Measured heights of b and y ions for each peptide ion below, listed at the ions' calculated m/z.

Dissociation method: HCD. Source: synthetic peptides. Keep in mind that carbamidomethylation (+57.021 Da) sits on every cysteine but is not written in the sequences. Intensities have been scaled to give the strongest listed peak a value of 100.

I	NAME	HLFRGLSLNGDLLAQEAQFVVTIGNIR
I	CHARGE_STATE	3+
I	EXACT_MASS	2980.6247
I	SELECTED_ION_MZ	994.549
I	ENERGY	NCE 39
       m/z intensidad asignación
   175.119         38         y1
   251.150         35         b2
   288.203         10         y2
   362.716          2      b6 2+
   402.246          4         y3
   406.232          6      b7 2+
   459.267         27         y4
   462.774          6      b8 2+
   519.796          9      b9 2+
   548.307          6     b10 2+
   554.320          6         b4
   572.352         14         y5
   605.820        100     b11 2+
   611.341          2         b5
   662.362         27     b12 2+
   673.399         31         y6
   718.904          8     b13 2+
   724.425          7         b6
   754.423          6     b14 2+
   772.468         39         y7
   811.457          4         b7
   818.452          4     b15 2+
   871.536         27         y8
   882.973          4     b16 2+
   918.492          3     b17 2+
   924.541          6         b8
  1018.604         29         y9
  1038.584          6         b9
  1146.663         16        y10
  1210.633         50        b11
  1217.700         19        y11
  1323.717         11        b12
  1346.743         10        y12
  1347.722         13     b25 2+
  1436.801          5        b13
  1474.801          6        y13
  1507.838          3        b14
  1545.838          6        y14

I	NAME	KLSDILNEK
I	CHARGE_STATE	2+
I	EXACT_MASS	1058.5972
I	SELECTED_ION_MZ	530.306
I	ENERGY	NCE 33
       m/z intensidad asignación
   147.113         17         y1
   242.186         11         b2
   276.155         11         y2
   329.218          2         b3
   390.198         33         y3
   444.245          7         b4
   503.282         23         y4
   557.329         10         b5
   616.366         23         y5
   670.413          9         b6
   731.393         12         y6
   784.456          5         b7
   818.425        100         y7
   913.499          9         b8
   931.509         54         y8

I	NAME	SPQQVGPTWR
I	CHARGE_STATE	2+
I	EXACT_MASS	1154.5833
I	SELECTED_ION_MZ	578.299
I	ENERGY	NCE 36
       m/z intensidad asignación
   175.119         14         y1
   185.092         21         b2
   313.151         10         b3
   361.198          6         y2
   441.209         17         b4
   462.246          4         y3
   534.783          6      y9 2+
   540.278          3         b5
   559.299         25         y4
   616.320        100         y5
   715.389         61         y6
   843.447         54         y7
   971.506         31         y8
   981.479          2         b9

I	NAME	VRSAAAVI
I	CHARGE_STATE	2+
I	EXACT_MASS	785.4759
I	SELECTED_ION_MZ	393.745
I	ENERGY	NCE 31
       m/z intensidad asignación
   132.102         33         y1
   231.170          4         y2
   256.177          2         b2
   414.246          2         b4
   485.283         18         b5
   556.320        100         b6
   655.389         29         b7

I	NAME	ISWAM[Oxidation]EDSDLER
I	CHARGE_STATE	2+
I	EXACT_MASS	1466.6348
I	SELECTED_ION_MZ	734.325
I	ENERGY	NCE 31
       m/z intensidad asignación
   175.119         48         y1
   201.123         22         b2
   304.162         17         y2
   387.203         12         b3
   417.246         38         y3
   458.240         25         b4
   505.708         14      y8 2+
   532.273         15         y4
   619.305         70         y5
   634.267         17     y10 2+
   677.783          3     y11 2+
   734.332         92         y6
   863.374         81         y7
  1010.410         53         y8
  1081.447        100         y9
  1267.526         13        y10
  1354.558         13        y11

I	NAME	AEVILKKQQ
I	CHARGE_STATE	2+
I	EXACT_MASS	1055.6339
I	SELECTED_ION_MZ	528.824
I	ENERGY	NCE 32
       m/z intensidad asignación
   147.076         36         y1
   201.087        100         b2
   275.135          7         y2
   300.155         55         b3
   322.708          6      y5 2+
   379.250         19      y6 2+
   403.230         33         y3
   413.239         16         b4
   428.784         40      y7 2+
   455.790          1      b8 2+
   493.306         10      y8 2+
   526.324          4         b5
   531.325         43         y4
   644.409         64         y5
   757.493         40         y6
   782.513          3         b7
   856.561         18         y7
   910.572          7         b8